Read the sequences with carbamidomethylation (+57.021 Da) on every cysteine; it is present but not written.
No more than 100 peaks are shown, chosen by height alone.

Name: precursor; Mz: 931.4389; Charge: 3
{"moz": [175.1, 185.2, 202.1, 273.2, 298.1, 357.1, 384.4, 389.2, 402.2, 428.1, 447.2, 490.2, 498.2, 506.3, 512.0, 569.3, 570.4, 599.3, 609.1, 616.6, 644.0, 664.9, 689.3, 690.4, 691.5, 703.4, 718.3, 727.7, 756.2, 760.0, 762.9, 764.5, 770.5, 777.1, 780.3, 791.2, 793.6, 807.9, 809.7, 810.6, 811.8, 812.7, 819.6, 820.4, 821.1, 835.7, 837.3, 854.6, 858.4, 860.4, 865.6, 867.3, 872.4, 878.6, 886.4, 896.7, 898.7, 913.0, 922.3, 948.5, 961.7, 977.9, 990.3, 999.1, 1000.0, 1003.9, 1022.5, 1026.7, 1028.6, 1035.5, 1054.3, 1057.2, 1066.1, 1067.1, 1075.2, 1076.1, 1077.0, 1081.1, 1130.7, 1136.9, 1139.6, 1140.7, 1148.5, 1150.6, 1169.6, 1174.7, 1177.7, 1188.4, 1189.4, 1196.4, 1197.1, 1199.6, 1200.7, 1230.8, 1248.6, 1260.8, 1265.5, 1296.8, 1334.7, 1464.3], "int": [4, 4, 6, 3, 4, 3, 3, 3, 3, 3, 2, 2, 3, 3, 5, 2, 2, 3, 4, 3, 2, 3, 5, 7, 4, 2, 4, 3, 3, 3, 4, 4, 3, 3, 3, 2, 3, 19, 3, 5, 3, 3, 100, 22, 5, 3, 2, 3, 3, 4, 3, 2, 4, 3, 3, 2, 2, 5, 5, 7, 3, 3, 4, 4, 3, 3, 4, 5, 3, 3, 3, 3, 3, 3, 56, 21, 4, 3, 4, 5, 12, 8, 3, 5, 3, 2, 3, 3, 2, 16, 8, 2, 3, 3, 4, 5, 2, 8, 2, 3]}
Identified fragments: [(175.1, "y1"), (690.4, "y5"), (819.6, "y13^2"), (1075.2, "y18^2"), (1139.6, "y19^2"), (1196.4, "y20^2"), (1260.8, "y21^2"), (202.1, "b2"), (273.2, "b3"), (402.2, "b4"), (691.5, "y5 iso1")]
Interpretation: SNAELEPSVLDPRDEYTADSWIER (prob. 99%)
PTMs: none; Monoisotopic mass: 2791.2937 Da; Mass error: +0.4 ppm; Share of listed intensity explained: 38%; Bond coverage: 8 of 23; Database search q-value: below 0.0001; Measured neutral mass: 2791.295 Da; Residues whose order the peaks leave open: S1-N2, P7-D11, P12-D19, S20-E23

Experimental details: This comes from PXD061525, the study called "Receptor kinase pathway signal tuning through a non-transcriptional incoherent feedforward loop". The sample was obtained from Arabidopsis thaliana. Conditions of this sample: treatment: CLE45 peptide; material: roots; dose: 20 nM; time: 3 h treatment; extract: anti-GFP immunoprecipitate, gel lane 15-250 kDa. For digestion, trypsin was used. The instrument in this experiment was Orbitrap Fusion. Fragments were measured at unit resolution, so match them within 0.5 m/z.